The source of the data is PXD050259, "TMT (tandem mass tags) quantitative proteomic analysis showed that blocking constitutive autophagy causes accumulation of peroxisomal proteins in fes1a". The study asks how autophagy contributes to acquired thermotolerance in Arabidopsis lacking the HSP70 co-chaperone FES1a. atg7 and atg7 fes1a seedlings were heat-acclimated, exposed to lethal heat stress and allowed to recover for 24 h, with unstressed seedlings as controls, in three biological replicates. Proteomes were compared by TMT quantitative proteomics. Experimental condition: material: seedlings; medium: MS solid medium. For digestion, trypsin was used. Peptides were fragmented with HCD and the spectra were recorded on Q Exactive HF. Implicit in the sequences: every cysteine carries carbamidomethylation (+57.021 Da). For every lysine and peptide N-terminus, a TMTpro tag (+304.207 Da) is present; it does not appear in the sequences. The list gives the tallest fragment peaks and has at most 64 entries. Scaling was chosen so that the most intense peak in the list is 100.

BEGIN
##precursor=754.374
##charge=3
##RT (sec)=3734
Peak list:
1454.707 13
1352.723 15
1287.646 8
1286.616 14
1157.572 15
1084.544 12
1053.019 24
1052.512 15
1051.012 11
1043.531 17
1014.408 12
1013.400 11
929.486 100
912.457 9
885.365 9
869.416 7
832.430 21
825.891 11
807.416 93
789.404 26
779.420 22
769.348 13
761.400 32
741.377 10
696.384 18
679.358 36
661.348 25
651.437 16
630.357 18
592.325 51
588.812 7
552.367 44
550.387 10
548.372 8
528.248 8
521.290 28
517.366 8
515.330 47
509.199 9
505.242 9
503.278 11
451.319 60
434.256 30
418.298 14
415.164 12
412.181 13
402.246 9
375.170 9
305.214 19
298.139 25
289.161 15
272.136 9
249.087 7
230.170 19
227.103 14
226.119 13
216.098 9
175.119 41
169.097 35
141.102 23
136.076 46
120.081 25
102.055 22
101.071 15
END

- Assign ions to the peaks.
  y1 +R = 175.119, y2 +N = 289.161, y3 +I = 402.246, y4 +L = 515.330, y5 +D = 630.357, y6 +M = 761.400, y7 +A = 832.430, y8 +P = 929.486, y9 +N = 1043.531, y10 +N = 1157.572, y11 +E = 1286.616, y13 +PA = 1454.707, b1 +E = 434.256, b2 +S = 521.290, b3 +A = 592.325, b4 +S = 679.358, b5 +Q = 807.416, y2-NH3 = 272.136, y8-NH3 = 912.457, b2-H2O = 503.278, b4-H2O = 661.348, b5-H2O = 789.404, a5 = 779.420, int. PA-CO = 141.102, int. PA = 169.097, int. SQ = 216.098, int. QP = 226.119, int. PAE = 298.139, int. PAEN = 412.181, int. PAMD = 415.164, int. PAMDL = 528.248, Q immonium = 101.071, E immonium = 102.055, tag ion = 305.214

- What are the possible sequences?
  1. ESASQPAENNPAMDLINR - almost certain